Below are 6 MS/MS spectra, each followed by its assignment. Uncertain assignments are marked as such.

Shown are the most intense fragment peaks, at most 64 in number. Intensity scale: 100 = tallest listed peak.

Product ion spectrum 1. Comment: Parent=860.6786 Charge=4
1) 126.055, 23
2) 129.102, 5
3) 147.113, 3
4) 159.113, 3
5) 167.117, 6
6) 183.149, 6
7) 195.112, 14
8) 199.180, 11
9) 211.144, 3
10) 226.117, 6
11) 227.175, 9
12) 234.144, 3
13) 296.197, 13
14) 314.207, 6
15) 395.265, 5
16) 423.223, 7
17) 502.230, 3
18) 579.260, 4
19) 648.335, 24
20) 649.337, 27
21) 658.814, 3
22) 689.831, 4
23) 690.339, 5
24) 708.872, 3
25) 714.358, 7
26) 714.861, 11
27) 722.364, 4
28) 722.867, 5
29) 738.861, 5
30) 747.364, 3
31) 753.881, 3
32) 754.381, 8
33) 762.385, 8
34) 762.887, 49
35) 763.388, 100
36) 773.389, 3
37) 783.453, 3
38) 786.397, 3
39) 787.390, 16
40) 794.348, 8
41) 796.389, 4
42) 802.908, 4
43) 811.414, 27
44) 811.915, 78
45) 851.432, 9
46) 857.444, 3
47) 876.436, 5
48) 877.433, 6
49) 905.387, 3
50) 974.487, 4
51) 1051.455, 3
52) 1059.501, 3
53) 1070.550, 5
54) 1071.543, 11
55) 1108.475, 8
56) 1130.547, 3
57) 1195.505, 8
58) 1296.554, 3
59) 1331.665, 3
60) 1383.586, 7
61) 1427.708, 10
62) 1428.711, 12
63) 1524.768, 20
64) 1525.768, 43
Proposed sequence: LLSVPLPPHQLPASSSSSASVSTSGEQSQTDESK with an M+1 precursor - fairly confident, 90%
Precursor neutral mass: 3438.685 Da (M+1 peak)
Assigned peaks: y1-H2O+ = 129.102, y1+ = 147.113, a2+ = 199.180, b2+ = 227.175, y2+ = 234.144, b3-H2O+ = 296.197, b3+ = 314.207, b4-H2O+ = 395.265, y5+ = 579.260, y7+ = 794.348, y8-NH3+ = 905.387, y9+ = 1051.455, y10+ = 1108.475, y11+ = 1195.505, y12+ = 1296.554, y13+ = 1383.586

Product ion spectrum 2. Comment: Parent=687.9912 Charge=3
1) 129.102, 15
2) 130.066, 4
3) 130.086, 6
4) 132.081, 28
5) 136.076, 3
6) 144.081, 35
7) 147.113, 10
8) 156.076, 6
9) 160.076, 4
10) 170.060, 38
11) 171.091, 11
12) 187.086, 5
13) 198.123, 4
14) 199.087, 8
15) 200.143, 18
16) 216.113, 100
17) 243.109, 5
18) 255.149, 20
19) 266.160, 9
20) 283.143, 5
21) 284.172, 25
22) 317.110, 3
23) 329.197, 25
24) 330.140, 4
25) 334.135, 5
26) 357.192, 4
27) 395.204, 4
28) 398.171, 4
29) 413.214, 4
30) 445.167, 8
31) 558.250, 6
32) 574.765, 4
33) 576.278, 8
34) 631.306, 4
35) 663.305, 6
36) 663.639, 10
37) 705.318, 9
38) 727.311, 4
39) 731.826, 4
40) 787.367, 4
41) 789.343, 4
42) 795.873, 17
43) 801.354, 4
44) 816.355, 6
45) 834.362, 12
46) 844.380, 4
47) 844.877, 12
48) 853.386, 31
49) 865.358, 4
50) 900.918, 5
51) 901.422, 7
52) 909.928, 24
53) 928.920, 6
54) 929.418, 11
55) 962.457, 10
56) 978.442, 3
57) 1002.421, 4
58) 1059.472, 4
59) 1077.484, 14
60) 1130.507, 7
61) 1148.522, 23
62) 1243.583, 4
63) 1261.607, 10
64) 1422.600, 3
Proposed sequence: [+57.0215]-WLDSNQLADKEEYEHK - leaning, 80%
Precursor neutral mass: 2060.952 Da
Assigned peaks: y1-H2O+ = 129.102, y1-NH3+ = 130.086, imm Y = 136.076, y1+ = 147.113, a1+ = 216.113, internal-NQ = 243.109, y2-H2O+ = 266.160, y2+ = 284.172, internal-DSN = 317.110, a2+ = 329.197, internal-SNQ = 330.140, b2+ = 357.192, y3-H2O+ = 395.204, y3+ = 413.214, internal-DSNQ = 445.167, y9++ = 574.765, y4+ = 576.278, y10++ = 631.306, y5+ = 705.318, y13-NH3++ = 787.367, y13++ = 795.873, b6+ = 801.354, y6-H2O+ = 816.355, y6+ = 834.362, y14-H2O++ = 844.380, y14-NH3++ = 844.877, y14++ = 853.386, y15-H2O++ = 900.918, y15-NH3++ = 901.422, y15++ = 909.928, y7+ = 962.457, y8-H2O+ = 1059.472, y8+ = 1077.484, y9-H2O+ = 1130.507, y9+ = 1148.522, y10+ = 1261.607

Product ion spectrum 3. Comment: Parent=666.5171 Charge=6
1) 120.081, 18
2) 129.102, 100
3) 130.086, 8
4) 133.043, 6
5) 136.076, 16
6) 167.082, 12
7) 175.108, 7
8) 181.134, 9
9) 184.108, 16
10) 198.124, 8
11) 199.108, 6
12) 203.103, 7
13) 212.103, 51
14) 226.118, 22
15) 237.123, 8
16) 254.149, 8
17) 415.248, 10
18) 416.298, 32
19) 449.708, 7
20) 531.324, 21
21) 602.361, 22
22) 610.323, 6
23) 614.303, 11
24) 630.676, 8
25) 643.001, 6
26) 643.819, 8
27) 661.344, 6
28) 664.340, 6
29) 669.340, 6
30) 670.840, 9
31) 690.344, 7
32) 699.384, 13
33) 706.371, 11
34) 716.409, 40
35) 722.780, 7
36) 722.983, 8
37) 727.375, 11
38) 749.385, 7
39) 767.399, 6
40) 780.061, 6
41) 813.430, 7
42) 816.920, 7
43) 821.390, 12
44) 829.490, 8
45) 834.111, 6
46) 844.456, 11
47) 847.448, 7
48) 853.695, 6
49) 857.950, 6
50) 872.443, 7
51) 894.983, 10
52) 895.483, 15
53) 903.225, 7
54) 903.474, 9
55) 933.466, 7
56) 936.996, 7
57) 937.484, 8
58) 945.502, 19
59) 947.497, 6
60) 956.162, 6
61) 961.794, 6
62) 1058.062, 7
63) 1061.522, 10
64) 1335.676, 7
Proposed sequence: LSTPTYGDLNHLVSLTM[+15.9949]SGVTTC[+57.0215]LRFPGQLNADLRK with an M+2 precursor - fairly confident, 85%
Precursor neutral mass: 3993.059 Da (M+2 peak)
Assigned peaks: imm F = 120.081, y1-H2O+ = 129.102, y1-NH3+ = 130.086, imm C(cam) = 133.043, imm Y = 136.076, y7++ = 415.248, y3+ = 416.298, y4+ = 531.324, y5+ = 602.361, y16+++ = 630.676, y6-NH3+ = 699.384, b13++ = 706.371, y6+ = 716.409, y7+ = 829.490, y14++ = 844.456, y15++ = 894.983, y15++ M+1 = 895.483, y16-NH3++ = 936.996, y16++ = 945.502, y19-H2O++ = 1058.062

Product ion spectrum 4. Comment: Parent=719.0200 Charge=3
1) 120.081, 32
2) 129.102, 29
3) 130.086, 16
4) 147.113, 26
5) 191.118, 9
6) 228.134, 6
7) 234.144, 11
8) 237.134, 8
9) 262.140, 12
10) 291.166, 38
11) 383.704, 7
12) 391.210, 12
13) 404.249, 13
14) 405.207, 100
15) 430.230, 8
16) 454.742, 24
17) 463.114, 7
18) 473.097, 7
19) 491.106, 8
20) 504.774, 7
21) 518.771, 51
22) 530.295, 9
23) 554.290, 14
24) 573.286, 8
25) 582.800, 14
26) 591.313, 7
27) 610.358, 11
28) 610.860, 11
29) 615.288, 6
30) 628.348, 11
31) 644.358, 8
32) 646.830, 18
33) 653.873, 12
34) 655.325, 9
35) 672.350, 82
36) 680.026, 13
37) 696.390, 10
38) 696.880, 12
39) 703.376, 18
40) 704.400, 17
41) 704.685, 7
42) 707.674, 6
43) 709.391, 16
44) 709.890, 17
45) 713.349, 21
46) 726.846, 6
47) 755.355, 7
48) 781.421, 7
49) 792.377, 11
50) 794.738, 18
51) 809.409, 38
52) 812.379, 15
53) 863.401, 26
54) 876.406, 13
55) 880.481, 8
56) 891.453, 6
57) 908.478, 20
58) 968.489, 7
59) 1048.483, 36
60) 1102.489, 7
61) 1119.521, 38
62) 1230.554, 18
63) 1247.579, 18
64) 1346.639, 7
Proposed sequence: [+43.0058]-MREIVHVQAGQC[+57.0215]GNQIGSK - tentative, 60%
Precursor neutral mass: 2154.038 Da
Assigned peaks: y1-H2O+ = 129.102, y1-NH3+ = 130.086, y1+ = 147.113, internal-VQ = 228.134, y2+ = 234.144, internal-VH = 237.134, y3+ = 291.166, y4+ = 404.249, b6++ = 405.207, b7++ = 454.742, b8++ = 518.771, b9++ = 554.290, b4+ = 573.286, b10++ = 582.800, y12-H2O++ = 615.288, a5+ = 644.358, b11++ = 646.830, b5-NH3+ = 655.325, b5+ = 672.350, y7+ = 703.376, precursor-NH3+++ = 713.349, b12++ = 726.846, b13++ = 755.355, b6-NH3+ = 792.377, b6+ = 809.409, b14++ = 812.379, y8+ = 863.401, b15++ = 876.406, a7+ = 880.481, b7-NH3+ = 891.453, b7+ = 908.478, y10+ = 1048.483, y11-NH3+ = 1102.489, y11+ = 1119.521, y12-NH3+ = 1230.554, y12+ = 1247.579, y13+ = 1346.639

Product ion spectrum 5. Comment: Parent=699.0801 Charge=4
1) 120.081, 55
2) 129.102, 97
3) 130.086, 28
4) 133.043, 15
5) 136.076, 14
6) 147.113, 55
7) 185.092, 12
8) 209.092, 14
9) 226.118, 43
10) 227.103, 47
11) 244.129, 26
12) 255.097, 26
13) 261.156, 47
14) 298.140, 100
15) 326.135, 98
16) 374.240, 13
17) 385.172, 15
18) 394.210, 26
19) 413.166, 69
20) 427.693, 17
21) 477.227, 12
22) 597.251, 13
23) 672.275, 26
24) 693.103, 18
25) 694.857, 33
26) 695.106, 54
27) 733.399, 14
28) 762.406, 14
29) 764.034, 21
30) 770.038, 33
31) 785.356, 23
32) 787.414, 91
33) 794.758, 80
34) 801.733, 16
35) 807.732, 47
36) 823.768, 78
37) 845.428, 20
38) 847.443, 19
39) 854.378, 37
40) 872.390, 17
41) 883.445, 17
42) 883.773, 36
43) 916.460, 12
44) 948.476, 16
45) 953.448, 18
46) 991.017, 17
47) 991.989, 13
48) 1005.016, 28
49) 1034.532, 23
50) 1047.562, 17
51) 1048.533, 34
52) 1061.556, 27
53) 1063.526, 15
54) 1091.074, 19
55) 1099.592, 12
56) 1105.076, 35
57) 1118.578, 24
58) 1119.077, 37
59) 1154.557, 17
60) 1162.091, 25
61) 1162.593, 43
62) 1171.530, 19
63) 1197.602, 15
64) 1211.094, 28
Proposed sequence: unknown
Precursor neutral mass: 2792.291 Da

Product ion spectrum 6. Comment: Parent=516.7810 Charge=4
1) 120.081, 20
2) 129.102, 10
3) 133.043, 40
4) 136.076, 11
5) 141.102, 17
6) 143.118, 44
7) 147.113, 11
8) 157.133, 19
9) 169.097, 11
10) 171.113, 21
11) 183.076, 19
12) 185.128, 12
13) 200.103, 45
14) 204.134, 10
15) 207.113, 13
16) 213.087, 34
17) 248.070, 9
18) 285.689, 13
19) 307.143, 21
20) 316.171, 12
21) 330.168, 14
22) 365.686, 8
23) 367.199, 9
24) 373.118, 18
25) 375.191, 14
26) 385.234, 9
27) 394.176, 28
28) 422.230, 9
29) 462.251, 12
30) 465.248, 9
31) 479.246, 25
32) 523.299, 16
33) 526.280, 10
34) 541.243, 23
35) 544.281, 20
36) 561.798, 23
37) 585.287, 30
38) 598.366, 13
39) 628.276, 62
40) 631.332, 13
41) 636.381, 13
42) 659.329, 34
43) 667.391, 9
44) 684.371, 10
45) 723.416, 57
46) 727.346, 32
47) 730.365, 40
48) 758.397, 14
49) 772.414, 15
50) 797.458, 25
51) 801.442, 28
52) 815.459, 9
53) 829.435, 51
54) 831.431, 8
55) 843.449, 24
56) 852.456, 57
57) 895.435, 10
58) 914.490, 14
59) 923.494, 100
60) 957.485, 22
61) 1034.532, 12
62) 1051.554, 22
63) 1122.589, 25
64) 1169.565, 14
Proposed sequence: none found
Precursor neutral mass: 2063.095 Da

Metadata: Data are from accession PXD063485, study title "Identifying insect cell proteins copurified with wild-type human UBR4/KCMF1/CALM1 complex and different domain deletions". The origin of the sample is Trichoplusia ni. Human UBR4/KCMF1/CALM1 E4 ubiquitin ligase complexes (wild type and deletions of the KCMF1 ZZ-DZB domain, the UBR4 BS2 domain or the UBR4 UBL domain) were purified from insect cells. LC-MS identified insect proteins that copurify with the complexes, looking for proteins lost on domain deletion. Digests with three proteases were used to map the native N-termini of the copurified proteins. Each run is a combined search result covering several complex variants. Recorded for this sample: strain: High Five cells; material: purified recombinant human UBR4/KCMF1/CALM1 complex with copurified insect proteins; extract: HisTrap affinity and size-exclusion purification. enzyme=trypsin. These are HCD spectra acquired on Orbitrap Exploris 480.